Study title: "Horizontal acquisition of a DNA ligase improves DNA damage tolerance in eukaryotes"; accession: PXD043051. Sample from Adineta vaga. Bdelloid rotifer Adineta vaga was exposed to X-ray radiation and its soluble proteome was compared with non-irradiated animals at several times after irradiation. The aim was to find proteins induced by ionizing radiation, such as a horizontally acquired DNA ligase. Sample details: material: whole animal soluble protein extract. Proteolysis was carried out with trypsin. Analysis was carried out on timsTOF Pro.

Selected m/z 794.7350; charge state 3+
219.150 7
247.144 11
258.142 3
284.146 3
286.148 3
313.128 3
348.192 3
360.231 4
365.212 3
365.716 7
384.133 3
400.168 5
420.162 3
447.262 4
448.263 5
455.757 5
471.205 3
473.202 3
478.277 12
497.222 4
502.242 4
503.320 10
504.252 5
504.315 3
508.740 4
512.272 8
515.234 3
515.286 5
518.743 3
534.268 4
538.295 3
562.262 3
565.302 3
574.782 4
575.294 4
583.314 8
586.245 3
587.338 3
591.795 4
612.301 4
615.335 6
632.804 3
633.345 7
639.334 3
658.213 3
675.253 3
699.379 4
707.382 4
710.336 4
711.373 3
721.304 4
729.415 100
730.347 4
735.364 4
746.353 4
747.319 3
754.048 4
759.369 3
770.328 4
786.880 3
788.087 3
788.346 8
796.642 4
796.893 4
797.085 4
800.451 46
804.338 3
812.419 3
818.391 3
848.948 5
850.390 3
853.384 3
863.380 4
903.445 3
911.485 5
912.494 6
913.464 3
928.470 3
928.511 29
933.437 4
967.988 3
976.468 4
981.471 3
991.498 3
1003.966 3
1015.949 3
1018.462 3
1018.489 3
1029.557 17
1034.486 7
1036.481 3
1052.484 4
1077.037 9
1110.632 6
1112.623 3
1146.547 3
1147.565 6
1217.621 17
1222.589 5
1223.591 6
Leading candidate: VFISWGC(+57.02)TTIGMTQAPETALAK, probability 99%
Modifications: carbamidomethylation on C7
Chemical formula: C106H168N26O32S2
Calculated mass: 2381.1759 Da
Mass error: +3.0 ppm
Observed mass: 2381.183 Da
Explained peaks: y5 at 503.320 | y7 at 729.415 | y7++ at 365.212 | y8 at 800.451 | y9 at 928.511 | y10 at 1029.557 | y10++ at 515.286 | y12 at 1217.621 | b2 at 247.144 | b3 at 360.231 | b4 at 447.262 | b5 at 633.345 | b7 at 850.390 | b9 at 1052.484 | b11 at 1222.589 | y9-NH3 at 911.485 | y9-H2O++ at 455.757 | y14-H2O++ at 707.382 | b5-H2O at 615.335 | b8-H2O at 933.437 | b9-H2O at 1034.486 | b10-H2O at 1147.565 | a2 at 219.150 | int. FIS at 348.192 | int. PETAL at 512.272 | int. FISW at 534.268 | int. PETALA at 583.314 | b11 iso1 at 1223.591